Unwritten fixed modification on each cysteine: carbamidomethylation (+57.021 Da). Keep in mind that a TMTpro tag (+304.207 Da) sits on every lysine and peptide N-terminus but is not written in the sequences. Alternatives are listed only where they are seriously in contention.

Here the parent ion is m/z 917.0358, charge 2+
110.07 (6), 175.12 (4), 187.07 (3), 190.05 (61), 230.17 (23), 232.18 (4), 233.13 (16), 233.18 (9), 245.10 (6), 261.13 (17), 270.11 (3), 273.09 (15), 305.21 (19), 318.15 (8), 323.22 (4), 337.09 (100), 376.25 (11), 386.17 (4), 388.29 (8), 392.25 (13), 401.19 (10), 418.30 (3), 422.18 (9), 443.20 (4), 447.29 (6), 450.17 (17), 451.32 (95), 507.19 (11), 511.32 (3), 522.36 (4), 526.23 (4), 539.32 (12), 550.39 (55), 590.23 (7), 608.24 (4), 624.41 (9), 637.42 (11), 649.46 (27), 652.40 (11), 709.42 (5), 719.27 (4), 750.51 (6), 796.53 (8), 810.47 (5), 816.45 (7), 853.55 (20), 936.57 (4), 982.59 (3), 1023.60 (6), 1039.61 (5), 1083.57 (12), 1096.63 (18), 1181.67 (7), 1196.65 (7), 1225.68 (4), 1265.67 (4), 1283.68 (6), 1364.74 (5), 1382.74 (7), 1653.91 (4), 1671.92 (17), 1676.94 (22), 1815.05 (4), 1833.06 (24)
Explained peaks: 451.32: y1 | 550.39: y2 | 637.42: y3 | 750.51: y4 | 936.57: y6 | 1023.60: y7 | 1181.67: y9 | 392.25: b1 | 539.32: b2 | 652.40: b3 | 709.42: b4 | 810.47: b5 | 1083.57: b8 | 1196.65: b9 | 1283.68: b10 | 1382.74: b11 | 1265.67: b10-H2O | 1364.74: b11-H2O | 511.32: a2 | 624.41: a3 | 1833.06: prec | 305.21: whole tag
Sequence: SFLGTSGELSVK
Confidence: 99%
Could also be: none
PTMs: only the fixed ones
Calculated monoisotopic mass: 1832.0541 Da
Precursor mass error: +1.6 ppm
Matched intensity: 39%
Bond coverage: 10 of 11
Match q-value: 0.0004
Protein match: Inactive tyrosine-protein kinase PEAK1 (PEAK1, Q9H792)
Species: Homo sapiens
Measured neutral mass: 1832.057 Da

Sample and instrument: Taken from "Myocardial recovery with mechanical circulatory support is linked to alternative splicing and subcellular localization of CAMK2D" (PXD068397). Sampled organism(s): Homo sapiens. Enzymatic digestion was performed using trypsin. These spectra were measured on Q Exactive HF-X. Fragment m/z values are singly charged equivalents where a charge could be assigned, and as recorded otherwise.